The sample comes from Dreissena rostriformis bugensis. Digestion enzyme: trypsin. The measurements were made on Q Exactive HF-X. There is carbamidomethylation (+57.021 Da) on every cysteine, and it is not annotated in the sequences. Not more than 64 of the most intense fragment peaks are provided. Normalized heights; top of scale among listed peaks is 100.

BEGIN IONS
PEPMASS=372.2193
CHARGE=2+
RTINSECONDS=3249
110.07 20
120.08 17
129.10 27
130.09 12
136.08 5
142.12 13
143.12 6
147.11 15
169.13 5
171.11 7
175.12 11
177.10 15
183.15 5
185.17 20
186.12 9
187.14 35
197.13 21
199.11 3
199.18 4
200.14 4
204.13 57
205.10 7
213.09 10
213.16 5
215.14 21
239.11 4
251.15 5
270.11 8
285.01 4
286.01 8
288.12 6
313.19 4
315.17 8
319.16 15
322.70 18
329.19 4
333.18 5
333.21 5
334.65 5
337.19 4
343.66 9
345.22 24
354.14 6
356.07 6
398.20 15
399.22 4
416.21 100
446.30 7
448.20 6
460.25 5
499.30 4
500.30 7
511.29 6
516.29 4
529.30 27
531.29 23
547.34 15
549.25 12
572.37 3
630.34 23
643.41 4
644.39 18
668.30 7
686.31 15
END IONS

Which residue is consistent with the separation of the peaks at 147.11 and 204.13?
With a residue mass of 57.02, glycine (G) matches the gap of 57.02.

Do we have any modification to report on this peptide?
No, none.

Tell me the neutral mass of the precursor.
With 1.00728 as the proton mass, (m/z − 1.00728) × 2 = 742.424 Da.

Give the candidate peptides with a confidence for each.
1. ITLPDGK, 99%

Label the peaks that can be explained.
y1 147.11
y2 204.13
y3 319.16
y4 416.21
y5 529.30
y6 630.34
b2 215.14
y1-H2O 129.10
y1-NH3 130.09
y2-H2O 186.12
y4-H2O 398.20
y5-H2O 511.29
b2-H2O 197.13
a2 187.14
int PD 213.09
int PDG 270.11
Another precursor seems to contribute: IGFIHTDEGK (3+, m/z 372.86): b2 171.11, y3 333.18, y4 448.20, y5 549.25, y6 686.31